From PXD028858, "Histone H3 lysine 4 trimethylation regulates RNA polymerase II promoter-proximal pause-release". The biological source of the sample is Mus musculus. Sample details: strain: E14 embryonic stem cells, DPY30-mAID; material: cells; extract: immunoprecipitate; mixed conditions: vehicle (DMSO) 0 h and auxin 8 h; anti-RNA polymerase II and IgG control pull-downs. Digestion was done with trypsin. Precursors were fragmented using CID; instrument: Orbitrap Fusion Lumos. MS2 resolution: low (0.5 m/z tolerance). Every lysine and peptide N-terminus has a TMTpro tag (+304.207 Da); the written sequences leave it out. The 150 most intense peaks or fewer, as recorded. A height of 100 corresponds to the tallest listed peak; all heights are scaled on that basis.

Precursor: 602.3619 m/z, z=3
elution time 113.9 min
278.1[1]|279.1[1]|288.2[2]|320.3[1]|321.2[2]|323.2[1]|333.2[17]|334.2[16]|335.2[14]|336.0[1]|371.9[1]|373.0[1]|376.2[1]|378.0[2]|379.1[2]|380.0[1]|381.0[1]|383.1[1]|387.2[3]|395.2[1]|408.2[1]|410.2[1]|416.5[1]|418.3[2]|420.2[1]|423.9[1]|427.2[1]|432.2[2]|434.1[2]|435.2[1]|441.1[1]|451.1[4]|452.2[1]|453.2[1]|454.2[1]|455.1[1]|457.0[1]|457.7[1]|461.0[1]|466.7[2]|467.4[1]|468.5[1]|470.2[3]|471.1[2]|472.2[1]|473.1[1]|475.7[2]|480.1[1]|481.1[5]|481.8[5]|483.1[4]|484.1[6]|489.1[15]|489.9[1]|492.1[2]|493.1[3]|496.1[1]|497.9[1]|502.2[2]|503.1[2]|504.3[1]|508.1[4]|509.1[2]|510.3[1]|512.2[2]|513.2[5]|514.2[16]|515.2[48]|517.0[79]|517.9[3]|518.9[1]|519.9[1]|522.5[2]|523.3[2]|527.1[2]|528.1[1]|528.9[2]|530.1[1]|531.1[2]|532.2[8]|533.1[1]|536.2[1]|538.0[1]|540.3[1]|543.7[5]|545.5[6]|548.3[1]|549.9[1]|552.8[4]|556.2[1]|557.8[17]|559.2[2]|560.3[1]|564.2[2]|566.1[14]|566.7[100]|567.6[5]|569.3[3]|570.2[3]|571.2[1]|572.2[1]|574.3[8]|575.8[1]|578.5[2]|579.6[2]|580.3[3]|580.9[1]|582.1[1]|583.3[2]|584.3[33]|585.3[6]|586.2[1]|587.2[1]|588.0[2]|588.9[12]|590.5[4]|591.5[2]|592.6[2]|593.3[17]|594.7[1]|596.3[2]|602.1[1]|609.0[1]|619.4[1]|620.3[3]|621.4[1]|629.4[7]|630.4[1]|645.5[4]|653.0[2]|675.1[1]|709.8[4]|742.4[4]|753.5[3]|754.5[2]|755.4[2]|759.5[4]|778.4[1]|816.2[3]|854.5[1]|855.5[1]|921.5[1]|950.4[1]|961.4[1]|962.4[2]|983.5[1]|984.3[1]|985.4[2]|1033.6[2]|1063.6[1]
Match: LTTNTDLILEVLR - 0.90
Modifications: only the fixed ones
Molecular formula: C74[13C]7H142N18[15N]2O25
Theoretical neutral mass: 1804.0631 Da
Bonds covered: 5 of 12
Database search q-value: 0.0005
Organism: Mus musculus
Order taken from the database: L1-T3, N4-L7, L9-E10, L12-R13
Peak assignments:
mz,ion
387.2,y3
532.2,b7^2+
584.3,y10-H2O^2+
588.9,b8^2+
593.3,y10^2+
620.3,b3
621.4,b3 iso1
629.4,y5
630.4,y5 iso1
742.4,y6
759.5,b11^2+